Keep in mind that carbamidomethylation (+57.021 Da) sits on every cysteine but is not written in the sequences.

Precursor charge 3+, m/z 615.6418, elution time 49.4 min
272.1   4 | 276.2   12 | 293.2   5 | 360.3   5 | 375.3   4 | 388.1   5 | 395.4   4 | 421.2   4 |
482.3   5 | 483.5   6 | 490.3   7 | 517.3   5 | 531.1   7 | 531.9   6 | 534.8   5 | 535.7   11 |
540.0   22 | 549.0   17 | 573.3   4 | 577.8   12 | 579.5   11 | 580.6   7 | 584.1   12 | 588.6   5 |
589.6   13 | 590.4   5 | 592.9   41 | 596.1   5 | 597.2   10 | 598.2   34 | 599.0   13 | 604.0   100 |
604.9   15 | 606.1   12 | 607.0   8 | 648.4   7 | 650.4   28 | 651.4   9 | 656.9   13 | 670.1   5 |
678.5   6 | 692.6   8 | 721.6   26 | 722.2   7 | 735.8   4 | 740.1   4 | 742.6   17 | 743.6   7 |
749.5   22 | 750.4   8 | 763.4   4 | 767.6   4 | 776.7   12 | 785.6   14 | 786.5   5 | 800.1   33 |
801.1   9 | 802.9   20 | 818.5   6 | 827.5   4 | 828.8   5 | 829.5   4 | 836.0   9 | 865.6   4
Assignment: LHNMQNGSTLVCTLTR, 65%; or something else, 35%
Precursor neutral mass: 1843.904 Da
Fragment annotation: {"y2": 276.2, "y8^2": 482.3, "y4": 490.3, "b10-18^2": 540.0, "b10^2": 549.0, "b11^2": 598.2, "y5": 650.4, "y5 iso1": 651.4, "b12^2": 678.5, "y6": 749.5, "y6 iso1": 750.4, "b14^2": 785.6, "b15^2": 836.0}

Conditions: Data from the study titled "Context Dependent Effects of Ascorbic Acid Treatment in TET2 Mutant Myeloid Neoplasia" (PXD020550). The origin of the sample is Homo sapiens. Proteolysis: trypsin. MS instrument: LTQ Orbitrap Elite | fragmentation: CID. Expect fragment mass errors of up to 0.5 m/z.